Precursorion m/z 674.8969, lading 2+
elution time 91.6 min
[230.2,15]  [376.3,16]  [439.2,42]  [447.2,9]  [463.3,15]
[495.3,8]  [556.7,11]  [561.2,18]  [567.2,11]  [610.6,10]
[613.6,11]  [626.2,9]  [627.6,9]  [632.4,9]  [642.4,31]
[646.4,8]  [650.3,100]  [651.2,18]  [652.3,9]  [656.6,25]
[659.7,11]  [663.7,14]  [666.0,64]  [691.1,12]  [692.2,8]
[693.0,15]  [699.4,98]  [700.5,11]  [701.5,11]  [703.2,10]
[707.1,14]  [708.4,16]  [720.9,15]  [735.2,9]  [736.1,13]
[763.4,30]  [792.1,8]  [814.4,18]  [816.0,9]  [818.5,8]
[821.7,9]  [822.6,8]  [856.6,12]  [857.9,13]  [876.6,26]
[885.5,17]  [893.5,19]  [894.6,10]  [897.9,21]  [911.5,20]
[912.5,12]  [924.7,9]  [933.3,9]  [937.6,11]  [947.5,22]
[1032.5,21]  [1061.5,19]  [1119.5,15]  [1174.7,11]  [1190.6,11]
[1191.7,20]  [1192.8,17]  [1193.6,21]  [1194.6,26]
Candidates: {"(+229.16)-SFADLIANLR": "99%"}
Modified residues: a TMT 6/10/11-plex tag on the N-terminus | Elemental formula: C58[13C]4H102N15[15N]O17 | Explained intensity: 39% | Bond coverage: 9 of 9 | Measured neutral mass: 1347.779 Da | Residues the ladder does not order: none
Assignments: {"b4": 650.3, "y6": 699.4, "prec-H2O^2": 666.0, "b5": 763.4, "b6": 876.6, "b7": 947.5, "y9": 1032.5, "b8": 1061.5, "y7": 814.4, "b4+i": 651.2, "y8": 885.5, "b9": 1174.7, "y6+i": 700.5}

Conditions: Biological source: Mus musculus. The digest was prepared with trypsin. Mass spectrometer LTQ Orbitrap Velos, fragmentation CID. The fragment scans are low resolution (about ±0.5 m/z).